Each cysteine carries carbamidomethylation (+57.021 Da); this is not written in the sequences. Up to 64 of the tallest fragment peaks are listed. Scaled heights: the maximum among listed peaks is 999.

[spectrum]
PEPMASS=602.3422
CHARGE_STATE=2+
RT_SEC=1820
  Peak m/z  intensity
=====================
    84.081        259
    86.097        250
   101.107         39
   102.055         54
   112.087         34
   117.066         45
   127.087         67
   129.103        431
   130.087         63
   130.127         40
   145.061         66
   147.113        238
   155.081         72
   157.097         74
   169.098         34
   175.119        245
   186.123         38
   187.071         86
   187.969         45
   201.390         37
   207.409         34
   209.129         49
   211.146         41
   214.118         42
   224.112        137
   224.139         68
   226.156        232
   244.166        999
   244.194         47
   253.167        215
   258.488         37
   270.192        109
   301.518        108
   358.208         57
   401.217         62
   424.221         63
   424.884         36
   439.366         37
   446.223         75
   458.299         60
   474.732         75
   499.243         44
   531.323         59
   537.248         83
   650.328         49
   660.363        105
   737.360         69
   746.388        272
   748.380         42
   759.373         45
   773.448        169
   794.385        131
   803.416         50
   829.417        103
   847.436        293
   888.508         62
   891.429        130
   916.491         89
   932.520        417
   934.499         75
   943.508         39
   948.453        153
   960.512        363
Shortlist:
1) LRPYTDTLPK (99%)
PTMs: none
Molecular formula: C55H90N14O16
Theoretical neutral mass: 1202.6659 Da
Mass error: +3.3 ppm
Share of listed intensity explained: 61%
From protein: Phosphocholine cytidylyltransferase family protein (OGH68_32805, A0ABY6IFH6)
Protein positions: 14-23
Neutral mass: 1202.670 Da
Residues the ladder does not order: L1-R2, P3-D6
Peak identities: imm K-NH3 at 84.081, imm L/I at 86.097, imm K at 101.107, imm R-NH3 at 112.087, y1-H2O+ at 129.103, y1-NH3+ at 130.087, y1+ at 147.113, internal-LP at 211.146, y2-H2O+ at 226.156, y2+ at 244.166, b2-NH3+ at 253.167, b2+ at 270.192, b7++ at 424.221, y4+ at 458.299, b6+ at 746.388, b7-H2O+ at 829.417, b7+ at 847.436, y8-H2O+ at 916.491, a8+ at 932.520, y8+ at 934.499, b8+ at 960.512
Likely co-fragmented peptide: VGVGPGSICTTR (2+, m/z 602.31): b2+ at 157.097, y1+ at 175.119, y4+ at 537.248, y5+ at 650.328, y6+ at 737.360, y7+ at 794.385

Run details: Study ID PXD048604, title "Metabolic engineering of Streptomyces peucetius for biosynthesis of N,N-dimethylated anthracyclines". Sample organism: Streptomyces peucetius subsp. caesius. Digested with trypsin. The instrument in this experiment was Q Exactive HF; ions were fragmented by HCD.